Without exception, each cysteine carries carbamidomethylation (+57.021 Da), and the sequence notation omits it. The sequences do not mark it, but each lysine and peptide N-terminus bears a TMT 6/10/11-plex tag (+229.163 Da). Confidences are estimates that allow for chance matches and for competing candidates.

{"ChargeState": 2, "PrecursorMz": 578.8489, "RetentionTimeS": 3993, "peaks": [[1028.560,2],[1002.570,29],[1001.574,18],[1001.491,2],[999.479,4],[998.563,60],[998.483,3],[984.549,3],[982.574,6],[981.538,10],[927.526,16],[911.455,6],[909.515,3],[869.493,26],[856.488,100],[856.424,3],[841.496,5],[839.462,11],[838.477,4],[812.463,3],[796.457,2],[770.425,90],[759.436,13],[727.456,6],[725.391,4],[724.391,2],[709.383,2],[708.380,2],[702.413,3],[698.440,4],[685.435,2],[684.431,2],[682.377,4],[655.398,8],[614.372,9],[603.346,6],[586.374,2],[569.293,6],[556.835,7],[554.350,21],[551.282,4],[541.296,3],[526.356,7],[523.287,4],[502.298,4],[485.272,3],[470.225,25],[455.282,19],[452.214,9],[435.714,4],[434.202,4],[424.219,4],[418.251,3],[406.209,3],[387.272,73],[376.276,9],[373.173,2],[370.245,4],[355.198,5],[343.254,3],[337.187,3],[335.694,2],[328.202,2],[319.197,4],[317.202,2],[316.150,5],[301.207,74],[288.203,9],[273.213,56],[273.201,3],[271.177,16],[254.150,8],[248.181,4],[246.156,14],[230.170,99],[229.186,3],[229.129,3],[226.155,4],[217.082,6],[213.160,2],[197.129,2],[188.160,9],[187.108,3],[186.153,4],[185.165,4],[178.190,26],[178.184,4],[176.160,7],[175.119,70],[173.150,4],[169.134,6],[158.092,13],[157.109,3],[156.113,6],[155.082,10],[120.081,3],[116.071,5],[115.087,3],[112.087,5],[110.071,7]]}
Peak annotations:
R-NH3 immonium	112.087
internal-PG	155.082
y1-H2O	157.109
y1-NH3	158.092
y1	175.119
internal-VL-CO	185.165
internal-VL	213.160
internal-TD	217.082
whole tag	230.170
internal-PGV	254.150
y2-NH3	271.177
a1	273.213
y2	288.203
b1	301.207
internal-VTD	316.150
internal-PGVT	355.198
y3-NH3	370.245
internal-GVTD	373.173
y3	387.272
b3	455.282
internal-PGVTD	470.225
y4-NH3	485.272
y4	502.298
a4	526.356
b4	554.350
internal-PGVTDV	569.293
y5	603.346
b5	655.398
y6	702.413
y7	759.436
b6	770.425
y8-H2O	838.477
y8-NH3	839.462
a7	841.496
y8	856.488
b7	869.493
b8	982.574
Proposed sequence: APGVTDVLR
Match confidence: 99%
Elemental formula: C48[13C]4H90N13[15N]O15; Bond coverage: 8 of 8; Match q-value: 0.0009; Organism: Homo sapiens; Observed mass: 1155.683 Da

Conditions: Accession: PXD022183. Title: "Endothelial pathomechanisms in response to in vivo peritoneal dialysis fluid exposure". The sample comes from Homo sapiens. Digestion: trypsin. Instrument used: Q Exactive. Fragmentation used: HCD.